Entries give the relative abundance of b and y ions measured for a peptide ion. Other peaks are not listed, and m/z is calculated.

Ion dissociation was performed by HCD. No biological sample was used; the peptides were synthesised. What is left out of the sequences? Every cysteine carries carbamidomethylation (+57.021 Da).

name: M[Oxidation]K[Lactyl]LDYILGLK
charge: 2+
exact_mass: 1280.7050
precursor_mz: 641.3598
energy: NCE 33
moz: [147.113, 260.197, 317.218, 348.159, 430.302, 461.243, 543.386, 567.842, 576.270, 706.450, 739.333, 821.477, 852.417, 934.561, 1022.523, 1134.677]
height: [33, 9, 52, 35, 43, 20, 17, 5, 7, 27, 10, 84, 8, 100, 2, 17]
ion: ["y1", "y2", "y3", "b2", "y4", "b3", "y5", "y9^2", "b4", "y6", "b5", "y7", "b6", "y8", "b8", "y9"]

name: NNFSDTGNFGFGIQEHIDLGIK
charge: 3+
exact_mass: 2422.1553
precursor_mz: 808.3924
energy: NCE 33
moz: [147.113, 159.113, 229.093, 260.197, 317.218, 376.162, 430.302, 545.329, 583.332, 611.843, 658.413, 713.888, 736.290, 787.422, 795.472, 844.444, 872.954, 923.478, 924.515, 980.992, 1024.508, 1052.573, 1098.042, 1165.658, 1222.679, 1369.747, 1426.769, 1573.837]
height: [44, 5, 100, 8, 28, 39, 46, 24, 6, 13, 21, 10, 20, 16, 27, 6, 12, 13, 23, 7, 17, 26, 6, 13, 57, 19, 30, 10]
ion: ["y1", "y3^2", "b2", "y2", "y3", "b3", "y4", "y5", "y10^2", "y11^2", "y6", "y13^2", "b7", "y14^2", "y7", "y15^2", "y16^2", "y17^2", "y8", "y18^2", "y19^2", "y9", "y20^2", "y10", "y11", "y12", "y13", "y14"]

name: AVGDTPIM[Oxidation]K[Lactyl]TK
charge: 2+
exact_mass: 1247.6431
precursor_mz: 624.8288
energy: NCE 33
moz: [147.113, 171.113, 228.134, 248.160, 343.161, 403.228, 444.209, 448.277, 453.752, 595.312, 708.396, 805.449, 906.496, 1021.523, 1078.545]
height: [20, 55, 12, 6, 8, 34, 9, 19, 12, 21, 10, 100, 33, 9, 79]
ion: ["y1", "b2", "b3", "y2", "b4", "y6^2", "b5", "y3", "y7^2", "y4", "y5", "y6", "y7", "y8", "y9"]

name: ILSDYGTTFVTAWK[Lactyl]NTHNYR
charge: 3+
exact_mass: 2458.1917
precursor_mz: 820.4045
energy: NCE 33
moz: [175.119, 227.175, 314.207, 338.182, 452.225, 589.284, 804.375, 1004.491, 1004.494, 1190.570, 1362.655]
height: [100, 55, 21, 25, 20, 21, 27, 47, 47, 35, 45]
ion: ["y1", "b2", "b3", "y2", "y3", "y4", "y6", "y7", "b17^2", "y8", "y10"]

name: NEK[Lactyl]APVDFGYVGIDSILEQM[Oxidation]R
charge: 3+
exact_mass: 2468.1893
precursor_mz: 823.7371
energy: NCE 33
moz: [175.119, 244.093, 322.154, 356.187, 413.701, 444.209, 450.213, 487.235, 515.246, 515.746, 579.255, 597.277, 612.299, 675.322, 692.340, 711.367, 805.424, 826.394, 892.456, 973.463, 977.983, 1007.483, 1030.484, 1120.567, 1177.588, 1193.547, 1276.657, 1292.616, 1349.637, 1439.720, 1496.741]
height: [49, 21, 14, 3, 8, 94, 33, 13, 100, 14, 74, 14, 10, 5, 91, 21, 24, 41, 54, 6, 4, 78, 88, 14, 98, 31, 29, 7, 5, 5, 5]
ion: ["y1", "b2", "y2", "b6^2", "b7^2", "b3", "y3", "b8^2", "b4", "b9^2", "y4", "b10^2", "b5", "b12^2", "y5", "b6", "y6", "b7", "y7", "b8", "y17^2", "y8", "b9", "y9", "y10", "b10", "y11", "b11", "b12", "y12", "y13"]

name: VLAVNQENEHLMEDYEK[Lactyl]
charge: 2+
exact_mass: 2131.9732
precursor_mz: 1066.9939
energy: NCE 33
moz: [110.071, 213.160, 284.197, 348.177, 511.240, 626.267, 886.350, 999.434, 1136.493]
height: [13, 100, 96, 47, 36, 27, 41, 31, 29]
ion: ["imm(H)", "b2", "b3", "y2", "y3", "y4", "y6", "y7", "y8"]

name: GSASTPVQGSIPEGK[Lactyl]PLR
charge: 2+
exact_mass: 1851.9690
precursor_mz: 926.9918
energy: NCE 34
moz: [145.061, 175.119, 216.098, 288.203, 303.130, 385.256, 404.178, 642.393, 725.407, 771.436, 868.489, 981.573, 1068.605, 1125.626, 1253.685, 1352.753, 1449.806, 1550.854]
height: [2, 19, 3, 2, 2, 20, 3, 14, 2, 3, 100, 11, 13, 49, 30, 6, 71, 2]
ion: ["b2", "y1", "b3", "y2", "b4", "y3", "b5", "y5", "y13^2", "y6", "y7", "y8", "y9", "y10", "y11", "y12", "y13", "y14"]